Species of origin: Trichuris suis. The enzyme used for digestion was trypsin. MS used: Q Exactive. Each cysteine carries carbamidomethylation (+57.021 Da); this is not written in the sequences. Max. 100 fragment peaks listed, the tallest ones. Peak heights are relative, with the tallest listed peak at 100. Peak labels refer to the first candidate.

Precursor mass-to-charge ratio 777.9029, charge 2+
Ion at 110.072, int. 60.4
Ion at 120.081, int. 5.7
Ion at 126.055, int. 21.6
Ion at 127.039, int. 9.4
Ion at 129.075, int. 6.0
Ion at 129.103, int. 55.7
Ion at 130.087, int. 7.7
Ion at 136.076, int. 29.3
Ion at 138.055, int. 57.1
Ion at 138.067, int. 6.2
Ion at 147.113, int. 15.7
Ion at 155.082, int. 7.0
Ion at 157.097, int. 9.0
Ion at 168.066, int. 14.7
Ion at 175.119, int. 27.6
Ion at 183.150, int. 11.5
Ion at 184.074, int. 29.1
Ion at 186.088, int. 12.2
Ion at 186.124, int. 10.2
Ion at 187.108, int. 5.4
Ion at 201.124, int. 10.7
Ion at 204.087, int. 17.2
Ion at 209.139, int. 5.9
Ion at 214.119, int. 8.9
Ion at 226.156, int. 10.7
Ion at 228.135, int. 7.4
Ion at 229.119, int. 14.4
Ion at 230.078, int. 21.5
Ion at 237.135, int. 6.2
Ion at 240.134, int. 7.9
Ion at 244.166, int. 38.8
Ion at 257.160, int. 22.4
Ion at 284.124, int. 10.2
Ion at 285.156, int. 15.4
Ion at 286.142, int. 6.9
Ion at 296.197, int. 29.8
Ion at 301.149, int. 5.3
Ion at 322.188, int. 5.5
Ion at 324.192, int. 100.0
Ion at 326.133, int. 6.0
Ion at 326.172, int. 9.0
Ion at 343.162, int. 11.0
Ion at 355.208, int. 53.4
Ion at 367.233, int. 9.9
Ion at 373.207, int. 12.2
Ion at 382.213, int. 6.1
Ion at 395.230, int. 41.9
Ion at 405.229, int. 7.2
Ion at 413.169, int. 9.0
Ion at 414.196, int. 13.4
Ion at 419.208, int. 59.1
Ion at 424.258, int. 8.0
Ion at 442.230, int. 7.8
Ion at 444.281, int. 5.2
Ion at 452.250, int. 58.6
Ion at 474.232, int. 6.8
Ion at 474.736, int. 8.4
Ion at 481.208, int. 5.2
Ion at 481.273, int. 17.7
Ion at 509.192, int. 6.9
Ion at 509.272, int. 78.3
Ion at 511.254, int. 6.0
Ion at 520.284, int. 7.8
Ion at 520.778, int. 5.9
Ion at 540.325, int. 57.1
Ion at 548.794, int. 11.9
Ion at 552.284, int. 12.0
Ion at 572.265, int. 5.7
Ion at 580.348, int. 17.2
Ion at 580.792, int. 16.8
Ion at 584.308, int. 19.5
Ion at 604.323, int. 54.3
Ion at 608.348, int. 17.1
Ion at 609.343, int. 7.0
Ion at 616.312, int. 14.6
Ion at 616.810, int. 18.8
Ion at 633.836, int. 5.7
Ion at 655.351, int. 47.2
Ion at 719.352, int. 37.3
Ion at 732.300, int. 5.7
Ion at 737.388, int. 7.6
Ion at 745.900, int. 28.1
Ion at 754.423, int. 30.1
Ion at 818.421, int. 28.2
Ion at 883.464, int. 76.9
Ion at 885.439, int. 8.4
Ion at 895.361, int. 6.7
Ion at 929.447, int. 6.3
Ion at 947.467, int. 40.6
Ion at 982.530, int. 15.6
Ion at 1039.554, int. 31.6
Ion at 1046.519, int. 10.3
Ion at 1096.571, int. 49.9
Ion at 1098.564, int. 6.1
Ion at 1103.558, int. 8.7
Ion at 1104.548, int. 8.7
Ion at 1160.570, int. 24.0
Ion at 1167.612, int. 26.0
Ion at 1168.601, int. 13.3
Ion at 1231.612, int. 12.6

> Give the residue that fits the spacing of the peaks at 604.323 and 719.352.
The peaks are 115.029 apart, matching aspartate (D) with residue mass 115.027.

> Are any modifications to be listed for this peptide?
Yes. To be listed: cyclisation to pyroglutamate on the N-terminus and oxidation on M14.

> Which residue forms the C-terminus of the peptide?
Arginine (R)

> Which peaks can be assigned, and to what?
{"y1": 175.119, "y3": 419.208, "y5": 604.323, "y6": 719.352, "y7": 818.421, "y8": 947.467, "y8²⁺": 474.232, "y9": 1046.519, "y10": 1103.558, "y10²⁺": 552.284, "y11": 1160.570, "y11²⁺": 580.792, "y12": 1231.612, "y12²⁺": 616.312, "b3": 324.192, "b4": 395.230, "b5": 452.250, "b6": 509.272, "b7": 608.348, "b8": 737.388, "y3-CH4SO": 355.208, "y5-CH4SO": 540.325, "y6-CH4SO": 655.351, "y7-CH4SO": 754.423, "y8-CH4SO": 883.464, "y8-H2O": 929.447, "y9-CH4SO": 982.530, "y10-CH4SO": 1039.554, "y10-CH4SO²⁺": 520.284, "y11-CH4SO": 1096.571, "y11-CH4SO²⁺": 548.794, "y12-CH4SO": 1167.612, "y12-CH4SO²⁺": 584.308, "a3": 296.197, "a4": 367.233, "a5": 424.258, "a7": 580.348, "parent-CH4SO²⁺": 745.900, "int AGG": 186.088, "int GGV": 214.119, "int VAG": 228.135, "int VAGG": 285.156, "int GVE": 286.142, "int DGK": 301.149, "int GGVE": 343.162, "y12²⁺ isotope": 616.810}

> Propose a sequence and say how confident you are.
(-17.03)-QLVAGGVEVDGKPM(+15.99)R
Chance of being right: 99%

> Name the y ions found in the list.
y1, y3, y5, y6, y7, y8, y9, y10, y11 and y12.

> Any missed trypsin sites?
No site was missed.